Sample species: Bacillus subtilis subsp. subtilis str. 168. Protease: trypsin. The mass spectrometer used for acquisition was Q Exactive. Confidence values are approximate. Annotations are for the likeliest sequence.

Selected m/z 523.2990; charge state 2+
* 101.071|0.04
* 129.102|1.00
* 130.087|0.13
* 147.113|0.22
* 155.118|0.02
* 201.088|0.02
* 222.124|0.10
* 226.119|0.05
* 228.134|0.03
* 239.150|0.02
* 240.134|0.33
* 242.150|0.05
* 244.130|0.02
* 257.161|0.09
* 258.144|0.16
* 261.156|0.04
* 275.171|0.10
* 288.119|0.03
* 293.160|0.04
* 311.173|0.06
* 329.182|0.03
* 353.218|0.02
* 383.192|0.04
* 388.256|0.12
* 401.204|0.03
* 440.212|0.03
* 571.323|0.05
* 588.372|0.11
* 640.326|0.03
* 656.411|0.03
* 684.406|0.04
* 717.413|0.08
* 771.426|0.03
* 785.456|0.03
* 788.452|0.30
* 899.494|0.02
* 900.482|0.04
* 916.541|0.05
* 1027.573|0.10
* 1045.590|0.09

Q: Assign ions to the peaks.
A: 147.113 (y1 +K) | 275.171 (y2 +Q) | 388.256 (y3 +L) | 588.372 (y5 +SI) | 717.413 (y6 +E) | 788.452 (y7 +A) | 916.541 (y8 +K) | 258.144 (b2 +EK) | 329.182 (b3 +A) | 771.426 (b7) | 129.102 (y1-H2O) | 130.087 (y1-NH3) | 257.161 (y2-H2O) | 240.134 (b2-H2O) | 311.173 (b3-H2O) | 440.212 (b4-H2O) | 640.326 (b6-H2O) | 1045.590 (p) | 201.088 (internal AE) | 242.150 (internal LQ) | 288.119 (internal AES) | 401.204 (internal AESI) | 101.071 (Imm-Q)

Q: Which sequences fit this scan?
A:
#1 EKAESILQK (very strong, 99%)

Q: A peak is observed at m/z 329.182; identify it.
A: At m/z 329.182: b3, corresponding to the first 3 residues (EKA), charge 1+.

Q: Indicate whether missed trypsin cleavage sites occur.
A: Missed cleavages: 1; C-terminal to K2.

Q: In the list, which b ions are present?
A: b2, b3 and b7.